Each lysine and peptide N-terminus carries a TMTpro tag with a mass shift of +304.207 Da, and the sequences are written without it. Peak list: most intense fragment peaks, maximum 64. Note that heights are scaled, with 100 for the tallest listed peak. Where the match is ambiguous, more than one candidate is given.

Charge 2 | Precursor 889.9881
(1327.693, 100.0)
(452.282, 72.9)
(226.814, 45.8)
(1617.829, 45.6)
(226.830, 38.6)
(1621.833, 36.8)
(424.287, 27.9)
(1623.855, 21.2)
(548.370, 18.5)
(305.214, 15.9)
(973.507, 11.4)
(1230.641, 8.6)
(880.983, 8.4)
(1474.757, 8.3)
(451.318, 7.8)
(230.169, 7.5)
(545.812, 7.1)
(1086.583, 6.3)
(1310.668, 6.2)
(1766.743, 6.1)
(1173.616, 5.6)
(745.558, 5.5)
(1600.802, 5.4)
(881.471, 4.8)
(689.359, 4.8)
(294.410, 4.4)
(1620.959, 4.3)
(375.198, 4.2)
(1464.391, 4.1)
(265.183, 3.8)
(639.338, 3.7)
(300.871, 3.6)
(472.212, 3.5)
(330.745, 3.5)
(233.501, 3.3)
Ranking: {"FPGSLGNLSINAER": "99%"}
Chemical formula: C72[13C]7H128N20[15N]2O24 | Mass error: -1.7 ppm | Backbone bonds with an ion: 7 of 13 | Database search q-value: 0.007 | Protein match: Branched-chain amino acid transport system substrate-binding protein (livJ, Q6MGQ1) | Order not shown by the fragments: G6-L8, S9-N11, A12-R14
Annotation:
(1327.693, 100.0) = y13
(452.282, 72.9) = b1
(226.814, 45.8) = none
(1617.829, 45.6) = none
(226.830, 38.6) = none
(1621.833, 36.8) = none
(424.287, 27.9) = a1
(1623.855, 21.2) = none
(548.370, 18.5) = none
(305.214, 15.9) = cleaved tag
(973.507, 11.4) = y9
(1230.641, 8.6) = y12
(880.983, 8.4) = p-H2O++
(1474.757, 8.3) = none
(451.318, 7.8) = none
(230.169, 7.5) = none
(545.812, 7.1) = none
(1086.583, 6.3) = y10
(1310.668, 6.2) = y13-NH3
(1766.743, 6.1) = none
(1173.616, 5.6) = y11
(745.558, 5.5) = none
(1600.802, 5.4) = none
(881.471, 4.8) = p-NH3++
(689.359, 4.8) = y6
(294.410, 4.4) = none
(1620.959, 4.3) = none
(375.198, 4.2) = y3
(1464.391, 4.1) = none
(265.183, 3.8) = none
(639.338, 3.7) = none
(300.871, 3.6) = none
(472.212, 3.5) = y4-NH3
(330.745, 3.5) = none
(233.501, 3.3) = none

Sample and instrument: The sample originates from Bdellovibrio bacteriovorus HD100. Recorded for this sample: strain: HD100 and K-12 MG1655; material: cell pellet; genotype: wild type; medium: Ca/HEPES buffer. Protease used: trypsin. Data were collected on Orbitrap Fusion Lumos.